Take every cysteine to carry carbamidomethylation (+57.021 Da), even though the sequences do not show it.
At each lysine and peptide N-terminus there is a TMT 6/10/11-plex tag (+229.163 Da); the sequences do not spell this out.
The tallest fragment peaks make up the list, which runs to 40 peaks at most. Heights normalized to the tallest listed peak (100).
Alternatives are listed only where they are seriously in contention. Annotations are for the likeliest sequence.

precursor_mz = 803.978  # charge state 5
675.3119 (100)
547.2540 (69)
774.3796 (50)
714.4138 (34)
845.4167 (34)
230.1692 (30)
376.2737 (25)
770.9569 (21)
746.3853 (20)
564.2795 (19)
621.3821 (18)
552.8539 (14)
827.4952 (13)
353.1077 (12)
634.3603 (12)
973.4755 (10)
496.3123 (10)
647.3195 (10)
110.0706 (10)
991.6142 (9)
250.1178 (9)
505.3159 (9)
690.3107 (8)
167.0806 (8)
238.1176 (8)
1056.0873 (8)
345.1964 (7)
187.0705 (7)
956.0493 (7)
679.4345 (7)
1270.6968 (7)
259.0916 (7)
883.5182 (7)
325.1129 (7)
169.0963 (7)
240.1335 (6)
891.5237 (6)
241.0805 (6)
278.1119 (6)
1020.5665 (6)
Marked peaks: 376.2737 -> y1 +K | 505.3159 -> y2 +E | 634.3603 -> y3 +E | 991.6142 -> y4 +K | 496.3123 -> y4++ | 552.8539 -> y5++ +I | 621.3821 -> y6++ +H | 714.4138 -> y8++ +GE | 770.9569 -> y9++ +L | 827.4952 -> y10++ +L | 891.5237 -> y11++ +Q | 956.0493 -> y12++ +E | 1020.5665 -> y13++ +E | 1056.0873 -> y14++ +A | 345.1964 -> b1 +D | 547.2540 -> b3 +SD | 675.3119 -> b4 +Q | 774.3796 -> b5 +V | 845.4167 -> b6 +A | 973.4755 -> b7 +Q | 647.3195 -> a4 | 746.3853 -> a5 | 169.0963 -> int PA | 187.0705 -> int GE | 240.1335 -> int PAA | 241.0805 -> int EE-H2O | 259.0916 -> int EE | 110.0706 -> imm(H) | 230.1692 -> tag ion
Top hit: DSDQVAQS(ph)DGEES(ph)PAAEEQLLGEHIKEEK
P(correct): 99%
Modified residues: phosphorylation on S8 and phosphorylation on S13 | Calculated monoisotopic mass: 4014.8593 Da | Intensity explained: 85% | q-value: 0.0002 | Protein: Protein transport protein Sec31A (SEC31A, O94979) | Residues: 520-548 | Observed mass: 4014.854 Da | Order not shown by the fragments: S2-D3, S8-A15, G22-E23

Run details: Material from Homo sapiens was analysed. The sample: strain: KKU-100; material: biliary tract cancer cells; extract: IMAC phosphopeptide enrichment. The proteins were cleaved with trypsin. For these measurements the instrument was Q Exactive.